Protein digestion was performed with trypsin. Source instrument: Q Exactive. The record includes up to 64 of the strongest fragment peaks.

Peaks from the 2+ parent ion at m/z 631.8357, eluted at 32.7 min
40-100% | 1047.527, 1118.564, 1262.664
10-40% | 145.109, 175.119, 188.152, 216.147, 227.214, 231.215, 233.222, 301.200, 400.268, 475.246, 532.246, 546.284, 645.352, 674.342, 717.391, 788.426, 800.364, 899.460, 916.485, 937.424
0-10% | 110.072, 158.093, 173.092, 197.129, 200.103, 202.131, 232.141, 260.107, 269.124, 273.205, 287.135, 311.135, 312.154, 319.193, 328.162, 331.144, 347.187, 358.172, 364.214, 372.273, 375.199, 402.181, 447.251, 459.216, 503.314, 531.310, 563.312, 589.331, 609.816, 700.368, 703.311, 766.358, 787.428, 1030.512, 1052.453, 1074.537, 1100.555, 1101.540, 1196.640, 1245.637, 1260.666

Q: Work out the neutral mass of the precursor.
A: Computed: 1261.657 Da. Method: (m/z − 1.00728) × 2.

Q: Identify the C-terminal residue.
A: R (arginine).

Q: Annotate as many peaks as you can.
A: y(1) +R at 175.119 | y(3) +AE at 375.199 | y(5) +IT at 589.331 | y(6) +Q at 717.391 | y(7) +A at 788.426 | y(8) +Q at 916.485 | y(9) +M at 1047.527 | b(1) +[iTRAQ4plex]-A at 216.147 | b(2) +M at 347.187 | b(3) +Q at 475.246 | b(4) +A at 546.284 | b(5) +Q at 674.342 | b(6) +I at 787.428 | y(1)-NH3 at 158.093 | y(2)-NH3 at 287.135 | y(3)-NH3 at 358.172 | y(4)-NH3 at 459.216 | y(6)-NH3 at 700.368 | y(8)-NH3 at 899.460 | a(1) at 188.152 | a(2) at 319.193 | a(3) at 447.251 | prec at 1262.664 | int QAQ at 328.162 | int MQA at 331.144 | whole tag at 145.109

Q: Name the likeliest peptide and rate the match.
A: [iTRAQ4plex]-AMQAQITAER
Confidence: 99%

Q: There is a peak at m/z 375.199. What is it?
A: The peak at m/z 375.199 is assigned to y(3), which represents the last 3 residues (AER), charge 1+.